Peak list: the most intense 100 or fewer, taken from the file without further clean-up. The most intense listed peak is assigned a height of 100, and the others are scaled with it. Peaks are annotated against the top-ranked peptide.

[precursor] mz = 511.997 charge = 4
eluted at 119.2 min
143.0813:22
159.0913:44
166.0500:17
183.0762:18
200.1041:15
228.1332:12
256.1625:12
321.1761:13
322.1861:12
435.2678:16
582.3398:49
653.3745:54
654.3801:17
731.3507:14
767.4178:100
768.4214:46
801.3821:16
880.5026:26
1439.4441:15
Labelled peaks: 321.1761 -> y3 +SSK, 731.3507 -> y6 +SWH, 801.3821 -> y13^2+, 200.1041 -> b2 +AQ, 183.0762 -> b2-NH3, 159.0913 -> immonium W
Proposed peptide: AQPFHGTFLEWSWHSSK, highly likely, 90%
Mods: none
Molecular formula: C97H129N25O25
Monoisotopic mass: 2043.9591 Da
Explained intensity: 23%
Bonds covered: 4 of 16
Protein match: Acetyl-CoA carboxylase (pod-2, H2L0M0)
Protein's organism: Caenorhabditis elegans
Precursor neutral mass: 2043.959 Da

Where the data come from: The sample comes from Caenorhabditis elegans. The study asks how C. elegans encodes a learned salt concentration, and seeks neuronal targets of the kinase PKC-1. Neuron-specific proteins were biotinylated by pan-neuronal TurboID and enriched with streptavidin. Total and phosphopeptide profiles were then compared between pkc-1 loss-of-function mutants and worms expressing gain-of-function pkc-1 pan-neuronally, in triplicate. Sample conditions: material: whole animals, neuronal proteins labelled by TurboID; genotype: pkc-1(nj3) loss of function; pan-neuronal TurboID; time: young adult; extract: streptavidin-enriched proteins, total peptides. Enzymatic digestion was performed using trypsin. The measurements used Q Exactive HF as the mass spectrometer and HCD for fragmentation.